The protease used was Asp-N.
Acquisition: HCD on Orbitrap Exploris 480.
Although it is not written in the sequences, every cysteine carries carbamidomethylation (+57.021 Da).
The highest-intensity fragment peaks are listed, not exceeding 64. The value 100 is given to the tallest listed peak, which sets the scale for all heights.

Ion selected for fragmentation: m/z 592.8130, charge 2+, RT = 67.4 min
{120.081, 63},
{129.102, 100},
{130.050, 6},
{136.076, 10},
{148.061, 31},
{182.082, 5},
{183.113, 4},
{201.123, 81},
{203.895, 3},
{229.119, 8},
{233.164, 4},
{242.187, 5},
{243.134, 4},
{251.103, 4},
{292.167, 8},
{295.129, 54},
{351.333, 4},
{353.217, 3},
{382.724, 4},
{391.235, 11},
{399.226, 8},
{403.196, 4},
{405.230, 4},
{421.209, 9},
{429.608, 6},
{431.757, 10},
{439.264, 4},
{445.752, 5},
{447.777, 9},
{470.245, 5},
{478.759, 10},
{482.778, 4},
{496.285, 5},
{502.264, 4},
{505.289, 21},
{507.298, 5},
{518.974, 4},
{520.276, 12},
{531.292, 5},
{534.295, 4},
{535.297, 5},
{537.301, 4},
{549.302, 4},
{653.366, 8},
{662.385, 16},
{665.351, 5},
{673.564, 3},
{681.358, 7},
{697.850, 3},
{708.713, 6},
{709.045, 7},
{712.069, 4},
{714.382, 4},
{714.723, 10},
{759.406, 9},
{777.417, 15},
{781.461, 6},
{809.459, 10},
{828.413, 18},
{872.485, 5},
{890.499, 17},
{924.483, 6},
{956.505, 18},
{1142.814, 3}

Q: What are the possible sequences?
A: DLKYKEIFE
Confidence: 99%

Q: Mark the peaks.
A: [(120.081, "immonium F"), (130.050, "y1-H2O"), (136.076, "immonium Y"), (148.061, "y1"), (201.123, "a2"), (229.119, "b2"), (242.187, "int LK"), (243.134, "int EI"), (292.167, "int KY"), (295.129, "y2"), (403.196, "int YKE-H2O"), (421.209, "int YKE"), (445.752, "b7^2"), (470.245, "y7-NH3^2"), (478.759, "y7^2"), (502.264, "b4-H2O"), (520.276, "b4"), (534.295, "int YKEI"), (535.297, "y8^2"), (549.302, "int KYKE"), (665.351, "y5"), (759.406, "b6-H2O"), (777.417, "b6"), (828.413, "y6"), (872.485, "b7-H2O"), (890.499, "b7"), (956.505, "y7")]

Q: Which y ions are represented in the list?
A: y1, y2, y5, y6, y7 and y8.

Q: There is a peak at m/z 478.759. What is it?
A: Peak at m/z 478.759, assigned y7^2: the last 7 residues (KYKEIFE), charge 2+.

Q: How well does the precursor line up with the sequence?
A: Calculated m/z: 592.8135; error: -0.9 ppm.